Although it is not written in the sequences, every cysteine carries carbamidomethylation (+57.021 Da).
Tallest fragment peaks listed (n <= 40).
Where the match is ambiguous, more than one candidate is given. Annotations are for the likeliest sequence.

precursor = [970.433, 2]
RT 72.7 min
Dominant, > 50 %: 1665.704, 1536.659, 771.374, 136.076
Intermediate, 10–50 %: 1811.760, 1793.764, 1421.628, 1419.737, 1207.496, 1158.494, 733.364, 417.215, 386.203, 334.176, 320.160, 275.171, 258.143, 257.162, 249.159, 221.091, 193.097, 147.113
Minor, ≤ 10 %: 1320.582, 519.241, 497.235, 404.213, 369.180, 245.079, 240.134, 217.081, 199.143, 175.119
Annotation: 147.113 (y1 +K), 275.171 (y2 +Q), 404.213 (y3 +E), 519.241 (y4 +D), 733.364 (y6 +LT), 1207.496 (b10), 1320.582 (b11 +L), 1421.628 (b12 +T), 1536.659 (b13 +D), 1665.704 (b14 +E), 1793.764 (b15 +Q), 257.162 (y2-18), 258.143 (y2-17), 386.203 (y3-18), 193.097 (int GY-28), 217.081 (int TD), 221.091 (int GY), 245.079 (int DE), 334.176 (int LGY), 136.076 (imm. Y)
ID: (-17.03)-QLGYDNFDRDLTDEQK (0.90)
Modifications: cyclisation to pyroglutamate on the N-terminus; Molecular formula: C83H122N22O32; Theoretical neutral mass: 1938.8595 Da; Explained intensity: 75%; Bonds covered: 6 of 15; Order not shown by the fragments: Q1-D10

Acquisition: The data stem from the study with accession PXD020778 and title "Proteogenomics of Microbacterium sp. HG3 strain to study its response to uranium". Species sampled: Microbacterium sp. Experimental condition: strain: HG3. Digestion of the proteins employed trypsin. The data come from Q Exactive HF.